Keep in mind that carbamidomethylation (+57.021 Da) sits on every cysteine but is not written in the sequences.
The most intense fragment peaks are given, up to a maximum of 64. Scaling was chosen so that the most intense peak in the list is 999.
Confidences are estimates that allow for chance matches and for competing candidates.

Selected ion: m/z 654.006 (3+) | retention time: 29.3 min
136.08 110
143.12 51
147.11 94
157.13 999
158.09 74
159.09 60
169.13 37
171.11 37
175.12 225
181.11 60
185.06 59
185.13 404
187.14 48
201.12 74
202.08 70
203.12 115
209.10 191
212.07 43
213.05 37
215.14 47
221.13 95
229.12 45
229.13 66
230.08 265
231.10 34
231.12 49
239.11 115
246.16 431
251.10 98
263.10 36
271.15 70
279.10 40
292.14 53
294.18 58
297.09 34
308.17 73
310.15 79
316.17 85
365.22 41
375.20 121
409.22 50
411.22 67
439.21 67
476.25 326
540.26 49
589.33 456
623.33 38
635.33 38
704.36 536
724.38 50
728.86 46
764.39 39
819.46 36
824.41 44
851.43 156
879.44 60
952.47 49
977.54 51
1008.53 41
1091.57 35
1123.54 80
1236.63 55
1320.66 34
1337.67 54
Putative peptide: AIMVAHTLGNTFDLTEAR, almost certain
Modifications: none
Molecular formula: C85H138N24O27S
Matched intensity: 79%
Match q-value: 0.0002
Neutral mass: 1958.996 Da
Peak assignments: internal-VA-CO (143.12), a2 (157.13), y1-NH3 (158.09), internal-VA (171.11), y1 (175.12), internal-AH-CO (181.11), b2 (185.13), internal-TL-CO (187.14), internal-DL-CO (201.12), internal-MV-CO (203.12), internal-AH (209.10), internal-TL (215.14), internal-DL (229.12), y2-NH3 (229.13), internal-TE (231.10), internal-MV (231.12), internal-HT (239.11), y2 (246.16), internal-FD (263.10), internal-AHT-H2O (292.14), internal-VAH (308.17), internal-AHT (310.15), b3 (316.17), y3 (375.20), internal-VAHT (409.22), internal-MVAH (439.21), y4 (476.25), y5 (589.33), b6 (623.33), y6 (704.36), b7 (724.38), y13-H2O^2+ (728.86), y14-H2O^2+ (764.39), b8-H2O (819.46), y7 (851.43), y16-H2O^2+ (879.44), y8 (952.47), b10 (1008.53), b11-H2O (1091.57), y10 (1123.54), y11 (1236.63), y12 (1337.67)

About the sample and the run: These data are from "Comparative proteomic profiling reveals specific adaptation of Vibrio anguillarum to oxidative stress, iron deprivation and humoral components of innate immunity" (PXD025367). Sample species: Vibrio anguillarum. The peptides result from digestion with trypsin. MS/MS on Q Exactive, fragmentation by HCD.